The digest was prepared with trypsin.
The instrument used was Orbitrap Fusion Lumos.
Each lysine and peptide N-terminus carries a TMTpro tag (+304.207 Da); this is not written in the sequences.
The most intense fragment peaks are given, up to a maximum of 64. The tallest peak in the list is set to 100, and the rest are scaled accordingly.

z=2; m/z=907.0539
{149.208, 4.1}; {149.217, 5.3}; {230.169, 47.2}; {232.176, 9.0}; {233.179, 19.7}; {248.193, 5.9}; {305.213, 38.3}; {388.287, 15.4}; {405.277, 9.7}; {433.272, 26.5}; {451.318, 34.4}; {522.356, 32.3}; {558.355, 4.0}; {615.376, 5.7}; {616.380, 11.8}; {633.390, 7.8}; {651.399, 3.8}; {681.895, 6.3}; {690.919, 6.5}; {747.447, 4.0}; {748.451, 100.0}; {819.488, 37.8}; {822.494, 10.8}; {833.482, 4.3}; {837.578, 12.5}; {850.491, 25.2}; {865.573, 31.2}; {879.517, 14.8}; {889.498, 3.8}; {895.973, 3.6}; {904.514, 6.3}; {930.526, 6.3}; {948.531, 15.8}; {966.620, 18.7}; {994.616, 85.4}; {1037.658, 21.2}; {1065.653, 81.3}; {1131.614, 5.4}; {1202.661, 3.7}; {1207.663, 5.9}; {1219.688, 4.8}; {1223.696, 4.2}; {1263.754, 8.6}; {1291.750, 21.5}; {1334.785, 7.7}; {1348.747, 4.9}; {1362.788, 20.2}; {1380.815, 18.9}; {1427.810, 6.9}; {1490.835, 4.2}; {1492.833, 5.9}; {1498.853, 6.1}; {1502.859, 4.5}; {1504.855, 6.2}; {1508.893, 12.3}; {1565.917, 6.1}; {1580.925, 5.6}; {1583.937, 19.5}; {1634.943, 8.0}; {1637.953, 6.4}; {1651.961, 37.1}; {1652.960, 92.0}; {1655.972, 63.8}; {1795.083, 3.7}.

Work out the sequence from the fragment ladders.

Precursor neutral mass is 1812.093 Da (m/z 907.0539, charge state 2+).

With water plus a proton (19.018) as the starting point, the y ladder from the C-terminus reads:
y1 451.318: +432.300 = K(+304.21)
y2 522.356: +71.038 = A
y3 651.399: +129.043 = E
y4 748.451: +97.052 = P
y5 819.488: +71.037 = A
y6 948.531: +129.043 = E
Beyond the last y ion, up to the whole peptide (MH+): 864.57 = a gap (could be K(+304.21) + Q, after taking off the terminal +304.21, in either order)

From the N-terminus, the b series, with one proton (1.007) as its origin:
b1 433.272: +432.265 = Q with the terminal +304.21
b2 865.573: +432.301 = K(+304.21)
b3 994.616: +129.043 = E
b4 1065.653: +71.037 = A
b6 1291.750: +226.097 = a gap (could be E + P, in either order)
b7 1362.788: +71.038 = A
Last b ion to MH+ minus water: 432.30 = K(+304.21)

So the match is QKEAPEAK, and its mass works out to 1812.093 Da.

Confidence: secure
Peak labels:
- y_4, 748.45
- b_3, 994.62
- b_4, 1065.65
- intact tag, 305.21
- y_5, 819.49
- y_1, 451.32
- y_2, 522.36
- b_2, 865.57
- b_1, 433.27
- b_6, 1291.75
- a_4, 1037.66
- b_7, 1362.79
- a_3, 966.62
- y_6, 948.53
- a_2, 837.58
- a_1, 405.28
- a_6, 1263.75
- y_3-H2O, 633.39
- a_7, 1334.79
- y_7²⁺, 690.92
- b_7²⁺, 681.90
- y_6-H2O, 930.53
- y_3, 651.40